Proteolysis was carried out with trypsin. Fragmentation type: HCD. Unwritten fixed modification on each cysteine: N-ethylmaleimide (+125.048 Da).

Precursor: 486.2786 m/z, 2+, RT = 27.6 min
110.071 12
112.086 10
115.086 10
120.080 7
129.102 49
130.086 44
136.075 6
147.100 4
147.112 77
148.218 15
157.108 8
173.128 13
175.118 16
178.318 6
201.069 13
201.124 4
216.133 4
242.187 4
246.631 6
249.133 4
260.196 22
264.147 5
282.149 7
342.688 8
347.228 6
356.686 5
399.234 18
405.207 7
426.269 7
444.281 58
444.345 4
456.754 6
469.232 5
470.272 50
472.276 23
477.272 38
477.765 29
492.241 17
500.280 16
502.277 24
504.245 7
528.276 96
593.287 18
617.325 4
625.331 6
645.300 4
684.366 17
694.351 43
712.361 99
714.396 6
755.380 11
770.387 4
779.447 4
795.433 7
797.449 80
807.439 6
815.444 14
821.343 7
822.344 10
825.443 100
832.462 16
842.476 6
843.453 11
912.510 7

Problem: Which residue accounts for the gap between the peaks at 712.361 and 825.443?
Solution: It works out to 113.082, which fits leucine or isoleucine (L/I) (residue mass 113.084).

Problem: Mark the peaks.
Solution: 147.112 y1 +K | 260.196 y2 +L | 347.228 y3 +S | 444.281 y4 +P | 815.444 y7 +IEE | 399.234 b3 +RIE | 528.276 b4 +E | 625.331 b5 +P | 712.361 b6 +S | 356.686 b6 2+ | 825.443 b7 +L | 129.102 y1-H2O | 130.086 y1-NH3 | 242.187 y2-H2O | 426.269 y4-H2O | 694.351 b6-H2O | 807.439 b7-H2O | 500.280 a4 | 684.366 a6 | 797.449 a7 | 477.272 parent-H2O 2+ | 477.765 parent-NH3 2+ | 173.128 int(SL-CO) | 201.124 int(SL) | 112.086 imm R-NH3

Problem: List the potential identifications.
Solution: RIEEPSLK (0.99)

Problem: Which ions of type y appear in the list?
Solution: y1, y2, y3, y4 and y7.

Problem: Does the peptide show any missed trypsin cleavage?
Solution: The count is 1, after R1.

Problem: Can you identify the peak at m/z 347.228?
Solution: m/z: 347.228 | Ion: y3 | Description: the last 3 residues (SLK), charge 1+